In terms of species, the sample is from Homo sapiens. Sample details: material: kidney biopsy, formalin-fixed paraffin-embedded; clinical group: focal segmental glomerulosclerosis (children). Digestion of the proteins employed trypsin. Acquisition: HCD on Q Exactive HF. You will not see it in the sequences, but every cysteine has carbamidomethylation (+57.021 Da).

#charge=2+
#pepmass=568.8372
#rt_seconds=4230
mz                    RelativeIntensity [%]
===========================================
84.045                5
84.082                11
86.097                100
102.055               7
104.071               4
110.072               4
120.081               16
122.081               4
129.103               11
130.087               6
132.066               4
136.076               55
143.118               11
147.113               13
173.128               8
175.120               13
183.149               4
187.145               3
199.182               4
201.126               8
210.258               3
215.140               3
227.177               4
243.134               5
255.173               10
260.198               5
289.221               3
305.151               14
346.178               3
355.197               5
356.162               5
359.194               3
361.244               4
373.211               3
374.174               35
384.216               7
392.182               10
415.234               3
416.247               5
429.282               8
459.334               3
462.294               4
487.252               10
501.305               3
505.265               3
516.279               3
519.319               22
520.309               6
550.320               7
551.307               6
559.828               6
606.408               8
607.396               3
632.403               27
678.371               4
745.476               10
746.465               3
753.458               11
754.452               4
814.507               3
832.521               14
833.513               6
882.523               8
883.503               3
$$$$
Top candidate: [Formyl]-LYSILGTTLK, 85%
Modifications: formylation on the N-terminus; Formula: C53H89N11O16; Cleavages seen: 8 of 9; Source protein: WD repeat-containing protein 1 (WDR1, O75083); Position in protein: 471-480; Species: Homo sapiens; Observed mass: 1135.660 Da; Order taken from the database: L1-Y2
Matched peaks:
- 84.08: immonium K-NH3
- 86.10: immonium L/I
- 129.10: y1-H2O
- 130.09: y1-NH3
- 136.08: immonium Y
- 147.11: y1
- 173.13: int. SI-CO
- 187.15: int. TL-CO
- 199.18: int. IL-CO
- 201.13: int. SI
- 215.14: int. TL
- 227.18: int. IL
- 260.20: y2
- 305.15: b2
- 361.24: y3
- 373.21: int. LGTT
- 374.17: b3-H2O
- 392.18: b3
- 462.29: y4
- 487.25: b4-H2O
- 501.31: y5-H2O
- 505.27: b4
- 519.32: y5
- 559.83: precursor-H2O(2+)
- 632.40: y6
- 745.48: y7
- 814.51: y8-H2O
- 832.52: y8